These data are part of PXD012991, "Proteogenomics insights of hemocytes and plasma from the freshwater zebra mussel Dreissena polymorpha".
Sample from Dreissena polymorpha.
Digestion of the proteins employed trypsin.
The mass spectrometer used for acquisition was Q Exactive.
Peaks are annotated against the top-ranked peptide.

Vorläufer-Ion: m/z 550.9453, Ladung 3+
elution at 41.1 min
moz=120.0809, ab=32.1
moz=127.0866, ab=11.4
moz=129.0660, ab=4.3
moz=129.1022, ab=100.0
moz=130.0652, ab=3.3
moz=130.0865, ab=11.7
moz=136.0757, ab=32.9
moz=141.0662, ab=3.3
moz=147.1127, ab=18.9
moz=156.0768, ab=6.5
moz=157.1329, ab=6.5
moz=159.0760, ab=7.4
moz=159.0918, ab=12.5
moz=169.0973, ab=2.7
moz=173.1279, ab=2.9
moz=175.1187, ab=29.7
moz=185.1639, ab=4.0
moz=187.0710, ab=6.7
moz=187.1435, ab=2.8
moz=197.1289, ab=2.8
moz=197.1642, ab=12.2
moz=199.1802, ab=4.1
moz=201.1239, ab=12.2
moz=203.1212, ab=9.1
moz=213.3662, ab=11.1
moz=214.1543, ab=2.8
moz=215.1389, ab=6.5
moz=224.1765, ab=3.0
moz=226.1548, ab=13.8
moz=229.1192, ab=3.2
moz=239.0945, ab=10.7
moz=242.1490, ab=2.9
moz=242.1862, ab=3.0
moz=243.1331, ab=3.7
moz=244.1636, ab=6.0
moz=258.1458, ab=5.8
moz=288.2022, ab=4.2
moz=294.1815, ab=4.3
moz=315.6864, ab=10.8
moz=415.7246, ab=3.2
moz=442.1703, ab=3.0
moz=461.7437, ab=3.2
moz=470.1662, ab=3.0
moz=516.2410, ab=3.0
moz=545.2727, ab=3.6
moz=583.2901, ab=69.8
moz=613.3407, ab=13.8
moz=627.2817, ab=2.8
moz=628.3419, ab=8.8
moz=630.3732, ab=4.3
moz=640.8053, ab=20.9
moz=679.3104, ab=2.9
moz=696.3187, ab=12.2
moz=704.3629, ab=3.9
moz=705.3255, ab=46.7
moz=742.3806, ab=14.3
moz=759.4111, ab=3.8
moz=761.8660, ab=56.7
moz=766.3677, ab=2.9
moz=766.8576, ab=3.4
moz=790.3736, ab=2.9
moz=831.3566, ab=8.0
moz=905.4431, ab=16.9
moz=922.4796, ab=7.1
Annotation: 175.1187 is y1 +R, 288.2022 is y2 +L, 630.3732 is y5 +GER, 315.6864 is y5++, 759.4111 is y6 +E, 922.4796 is y7 +Y, 461.7437 is y7++, 583.2901 is y9++ +GW, 640.8053 is y10++ +D, 705.3255 is y11++ +E, 761.8660 is y12++ +L, 242.1862 is b2 +KL, 613.3407 is y5-NH3, 742.3806 is y6-NH3, 905.4431 is y7-NH3, 696.3187 is y11-H2O++, 224.1765 is b2-H2O, 545.2727 is precursor-NH3+++, 159.0760 is internal EG-CO, 187.0710 is internal EG, 215.1389 is internal LE-CO, 243.1331 is internal LE, 136.0757 is imm(Y), 159.0918 is imm(W)
Matches:
* KLEDGWYEGERLR [99%]
Modified residues: none | Formula: C73H111N21O23 | Mass error: -1.3 ppm | Bond coverage: 9 of 12 | From protein: Uncharacterized protein (DPMN_124367, A0A9D4GVG5) | Residues: 539-551 | Measured neutral mass: 1649.814 Da